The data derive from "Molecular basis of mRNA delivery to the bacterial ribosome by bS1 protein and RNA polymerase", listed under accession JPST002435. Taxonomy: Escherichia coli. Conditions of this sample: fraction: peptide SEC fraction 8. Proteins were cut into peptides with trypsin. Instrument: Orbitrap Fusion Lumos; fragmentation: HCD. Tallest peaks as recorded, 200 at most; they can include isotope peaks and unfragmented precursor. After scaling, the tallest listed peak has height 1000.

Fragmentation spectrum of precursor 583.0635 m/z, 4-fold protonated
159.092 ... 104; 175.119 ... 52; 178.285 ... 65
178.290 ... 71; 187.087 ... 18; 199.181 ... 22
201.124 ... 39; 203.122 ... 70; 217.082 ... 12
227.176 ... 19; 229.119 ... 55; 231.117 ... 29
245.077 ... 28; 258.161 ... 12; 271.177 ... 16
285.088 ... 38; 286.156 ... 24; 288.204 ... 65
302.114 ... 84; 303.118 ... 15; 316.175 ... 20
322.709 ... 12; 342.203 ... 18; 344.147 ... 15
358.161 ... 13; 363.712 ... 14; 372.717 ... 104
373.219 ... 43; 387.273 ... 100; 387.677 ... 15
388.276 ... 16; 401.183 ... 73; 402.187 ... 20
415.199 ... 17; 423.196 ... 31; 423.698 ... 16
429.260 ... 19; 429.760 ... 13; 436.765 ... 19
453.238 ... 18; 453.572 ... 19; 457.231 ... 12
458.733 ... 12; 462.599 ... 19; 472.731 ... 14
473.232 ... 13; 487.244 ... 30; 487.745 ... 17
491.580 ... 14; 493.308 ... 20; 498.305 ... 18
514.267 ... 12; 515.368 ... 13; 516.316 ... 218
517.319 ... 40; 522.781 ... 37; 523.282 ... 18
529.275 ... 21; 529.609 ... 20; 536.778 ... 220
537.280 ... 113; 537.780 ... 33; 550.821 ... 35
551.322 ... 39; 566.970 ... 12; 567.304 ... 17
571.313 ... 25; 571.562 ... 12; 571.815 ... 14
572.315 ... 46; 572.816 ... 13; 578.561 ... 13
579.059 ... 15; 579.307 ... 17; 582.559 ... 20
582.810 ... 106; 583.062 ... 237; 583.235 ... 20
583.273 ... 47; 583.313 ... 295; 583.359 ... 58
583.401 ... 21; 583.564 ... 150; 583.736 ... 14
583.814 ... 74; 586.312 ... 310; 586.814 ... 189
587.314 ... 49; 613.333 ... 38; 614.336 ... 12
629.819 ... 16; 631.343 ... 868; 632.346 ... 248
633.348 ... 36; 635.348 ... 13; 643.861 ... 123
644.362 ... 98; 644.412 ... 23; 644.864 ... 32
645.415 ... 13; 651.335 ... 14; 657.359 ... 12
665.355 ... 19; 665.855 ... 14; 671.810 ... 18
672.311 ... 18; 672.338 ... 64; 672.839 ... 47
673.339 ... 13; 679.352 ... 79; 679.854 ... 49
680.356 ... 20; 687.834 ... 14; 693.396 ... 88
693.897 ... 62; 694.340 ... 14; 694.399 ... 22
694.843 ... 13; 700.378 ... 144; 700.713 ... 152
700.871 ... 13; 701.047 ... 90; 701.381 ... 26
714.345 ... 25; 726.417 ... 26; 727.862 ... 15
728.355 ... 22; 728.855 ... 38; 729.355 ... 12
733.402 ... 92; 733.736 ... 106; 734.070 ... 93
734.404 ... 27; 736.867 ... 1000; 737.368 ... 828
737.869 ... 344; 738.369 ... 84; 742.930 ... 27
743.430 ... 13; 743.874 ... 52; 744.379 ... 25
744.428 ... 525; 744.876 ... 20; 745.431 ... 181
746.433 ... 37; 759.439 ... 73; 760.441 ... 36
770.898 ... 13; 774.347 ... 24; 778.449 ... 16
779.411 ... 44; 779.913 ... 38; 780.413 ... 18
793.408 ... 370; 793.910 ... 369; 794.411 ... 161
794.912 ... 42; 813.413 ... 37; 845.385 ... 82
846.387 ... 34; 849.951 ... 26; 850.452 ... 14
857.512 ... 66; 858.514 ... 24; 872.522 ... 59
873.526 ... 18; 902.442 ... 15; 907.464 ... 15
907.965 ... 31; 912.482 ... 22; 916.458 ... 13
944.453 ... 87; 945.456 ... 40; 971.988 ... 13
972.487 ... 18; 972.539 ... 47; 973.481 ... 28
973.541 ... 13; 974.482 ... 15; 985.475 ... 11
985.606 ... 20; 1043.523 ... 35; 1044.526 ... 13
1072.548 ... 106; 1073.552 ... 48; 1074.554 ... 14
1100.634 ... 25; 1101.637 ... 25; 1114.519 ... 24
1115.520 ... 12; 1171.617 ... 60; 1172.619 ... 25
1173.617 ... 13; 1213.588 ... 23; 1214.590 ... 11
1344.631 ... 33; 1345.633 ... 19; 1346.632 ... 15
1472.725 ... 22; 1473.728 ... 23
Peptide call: KMVEREEAVVWDILDEVIR, probability 99%
Molecular formula: C103H169N27O32S; Monoisotopic mass: 2328.2148 Da; Precursor mass error: +4.3 ppm; Share of listed intensity explained: 73%; Backbone bonds with an ion: 12 of 18; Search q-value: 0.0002; Protein's organism: Escherichia coli
Peak labels: 175.119 = y1; 288.204 = y2; 387.273 = y3; 516.316 = y4; 631.343 = y5; 316.175 = y5++; 744.428 = y6; 372.717 = y6++; 857.512 = y7; 429.260 = y7++; 972.539 = y8; 902.442 = b7; 973.481 = b8; 487.244 = b8++; 1072.548 = b9; 536.778 = b9++; 1171.617 = b10; 586.312 = b10++; 679.352 = b11++; 453.238 = b11+++; 1472.725 = b12; 736.867 = b12++; 491.580 = b12+++; 793.408 = b13++; 529.275 = b13+++; 849.951 = b14++; 566.970 = b14+++; 907.464 = b15++; 971.988 = b16++; 271.177 = y2-NH3; 498.305 = y4-H2O; 613.333 = y5-H2O; 726.417 = y6-H2O; 363.712 = y6-H2O++; 912.482 = y15-H2O++; 727.862 = b12-H2O++; 728.355 = b12-NH3++; 578.561 = prec-H2O++++; 583.062 = prec++++; 199.181 = internal IL-CO; 201.124 = internal VE-CO; 203.122 = internal MV-CO; 217.082 = internal DE-CO; 227.176 = internal IL; 229.119 = internal VE; 231.117 = internal MV; 245.077 = internal DE; 258.161 = internal VW-CO; 286.156 = internal VW; 302.114 = internal WD; 342.203 = internal DIL; 344.147 = internal DEV; 358.161 = internal LDE; 401.183 = internal VWD; 415.199 = internal WDI; 457.231 = internal DILD; 514.267 = internal VERE; 159.092 = imm. W; 303.118 = internal WD isotope; 373.219 = y6++ isotope; 388.276 = y3 isotope; 402.187 = internal VWD isotope; 429.760 = y7++ isotope; 453.572 = b11+++ isotope; 487.745 = b8++ isotope; 517.319 = y4 isotope; 529.609 = b13+++ isotope; 537.280 = b9++ isotope; 537.780 = b9++ 2nd isotope; 567.304 = b14+++ isotope; 583.313 = prec++++ isotope; 583.564 = prec++++ 2nd isotope; 583.814 = prec++++ 3rd isotope; 586.814 = b10++ isotope; 587.314 = b10++ 2nd isotope; 614.336 = y5-H2O isotope; 632.346 = y5 isotope; 633.348 = y5 2nd isotope; 679.854 = b11++ isotope; 680.356 = b11++ 2nd isotope; 728.855 = b12-NH3++ isotope; 729.355 = b12-NH3++ 2nd isotope; 737.368 = b12++ isotope; 737.869 = b12++ 2nd isotope; 738.369 = b12++ 3rd isotope; 745.431 = y6 isotope; 746.433 = y6 2nd isotope; 793.910 = b13++ isotope; 794.411 = b13++ 2nd isotope; 794.912 = b13++ 3rd isotope; 850.452 = b14++ isotope; 858.514 = y7 isotope; 907.965 = b15++ isotope; 972.487 = b16++ isotope; 973.541 = y8 isotope; 974.482 = b8 isotope; 1073.552 = b9 isotope; 1074.554 = b9 2nd isotope; 1172.619 = b10 isotope; 1173.617 = b10 2nd isotope; 1473.728 = b12 isotope